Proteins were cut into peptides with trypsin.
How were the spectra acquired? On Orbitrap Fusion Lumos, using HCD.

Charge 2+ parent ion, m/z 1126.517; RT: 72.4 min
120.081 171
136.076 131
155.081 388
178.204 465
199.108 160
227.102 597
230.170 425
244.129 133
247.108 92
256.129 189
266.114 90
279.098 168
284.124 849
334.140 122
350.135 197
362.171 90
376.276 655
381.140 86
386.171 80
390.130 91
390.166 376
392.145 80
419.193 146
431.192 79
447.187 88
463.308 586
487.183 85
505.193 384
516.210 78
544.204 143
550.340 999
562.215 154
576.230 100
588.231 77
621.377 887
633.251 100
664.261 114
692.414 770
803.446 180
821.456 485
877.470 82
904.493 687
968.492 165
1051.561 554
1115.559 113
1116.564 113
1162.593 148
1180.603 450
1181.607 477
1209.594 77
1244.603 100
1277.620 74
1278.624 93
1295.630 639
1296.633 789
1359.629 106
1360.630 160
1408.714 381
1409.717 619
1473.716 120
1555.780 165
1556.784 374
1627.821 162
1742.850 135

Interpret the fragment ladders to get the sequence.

For the precursor at m/z 1126.517 in charge state 2+, the neutral mass is 2251.019 Da.

y ladder, read from the C-terminal end, beginning with water plus a proton (19.018):
y1 376.276: +357.258 = K(+229.16)
y2 463.308: +87.032 = S
y3 550.340: +87.032 = S
y4 621.377: +71.037 = A
y5 692.414: +71.037 = A
y6 821.456: +129.042 = E
y7 968.492: +147.036 = M(+15.99)
y8 1115.559: +147.067 = F
y9 1244.603: +129.044 = E
y10 1359.629: +115.026 = D
From the final y ion to the full peptide (MH+): 892.40 = a stretch that the mass alone does not identify

We read the b series from the N-terminus, starting from a proton (1.007):
b2 155.081: +154.074 = perhaps G + P (order unknown)
b3 284.124: +129.043 = E
b4 447.187: +163.063 = Y
b5 562.215: +115.028 = D
b6 633.251: +71.036 = A

Between the cleavages of b 633.251 and y 1359.629, by the precursor mass: 260.15 = perhaps F + L/I (order unknown)

That gives [154.074]EYDA[260.15]DEFM[Oxidation]EAASSK[TMT6plex]; these steps do not settle the rest.

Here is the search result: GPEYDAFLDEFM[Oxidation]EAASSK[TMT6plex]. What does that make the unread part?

GP accounts for the 154.074 gap (calc. 154.074).
FL accounts for the 260.15 gap (calc. 260.152).
Whole peptide: calculated 2251.019 Da, measured 2251.019.

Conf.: 99%
Marked peaks: 120.081 is imm(F), 136.076 is imm(Y), 155.081 is b2, 199.108 is internal-PE-CO, 227.102 is internal-PE, 230.170 is cleaved tag, 256.129 is a3, 266.114 is b3-H2O, 279.098 is internal-YD, 284.124 is b3, 334.140 is internal-DAF, 350.135 is internal-YDA, 376.276 is y1, 390.166 is internal-PEY, 392.145 is internal-DEF, 419.193 is a4, 447.187 is b4, 463.308 is y2, 505.193 is internal-PEYD, 544.204 is b5-H2O, 550.340 is y3, 562.215 is b5, 576.230 is internal-PEYDA, 621.377 is y4, 633.251 is b6, 692.414 is y5, 803.446 is y6-H2O, 821.456 is y6, 904.493 is y7-CH4SO, 968.492 is y7, 1051.561 is y8-CH4SO, 1115.559 is y8, 1116.564 is y8+i, 1180.603 is y9-CH4SO, 1181.607 is y9-CH4SO+i, 1244.603 is y9, 1295.630 is y10-CH4SO, 1296.633 is y10-CH4SO+i, 1359.629 is y10, 1360.630 is y10+i, 1408.714 is y11-CH4SO, 1409.717 is y11-CH4SO+i, 1555.780 is y12-CH4SO